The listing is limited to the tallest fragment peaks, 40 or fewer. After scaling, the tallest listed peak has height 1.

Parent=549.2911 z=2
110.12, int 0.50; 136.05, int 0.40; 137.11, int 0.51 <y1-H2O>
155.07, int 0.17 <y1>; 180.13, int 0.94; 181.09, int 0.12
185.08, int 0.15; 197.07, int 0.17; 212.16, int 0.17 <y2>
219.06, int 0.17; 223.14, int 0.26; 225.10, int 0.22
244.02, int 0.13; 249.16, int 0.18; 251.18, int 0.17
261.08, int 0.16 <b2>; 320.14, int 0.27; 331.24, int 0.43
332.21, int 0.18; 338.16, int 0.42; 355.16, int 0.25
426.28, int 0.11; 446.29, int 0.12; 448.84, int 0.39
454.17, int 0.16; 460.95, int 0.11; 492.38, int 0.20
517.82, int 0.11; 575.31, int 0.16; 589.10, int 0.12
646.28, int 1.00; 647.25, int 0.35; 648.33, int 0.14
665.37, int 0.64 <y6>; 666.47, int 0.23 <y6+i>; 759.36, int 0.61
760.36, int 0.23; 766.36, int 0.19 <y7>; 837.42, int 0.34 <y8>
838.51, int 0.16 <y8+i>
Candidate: IM(ox)ATPEQVGK(+8), 0.99
Modified residues: oxidation on M2 and a heavy SILAC label on K10 | Precursor mass error: -0.1 ppm | Matched intensity: 23% | Cleavages seen: 5 of 9 | Protein match: X-ray repair cross-complementing protein 6 (XRCC6, P12956) | Location: 452-461 | Species: Homo sapiens | Order not shown by the fragments: I1-M2, P5-V8

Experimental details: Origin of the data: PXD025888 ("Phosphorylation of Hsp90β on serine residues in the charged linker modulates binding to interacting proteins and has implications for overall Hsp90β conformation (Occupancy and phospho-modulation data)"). Sample source (organism): Homo sapiens. The experiment used Orbitrap Fusion as its mass spectrometer. Fragment m/z values are accurate only to about 0.5.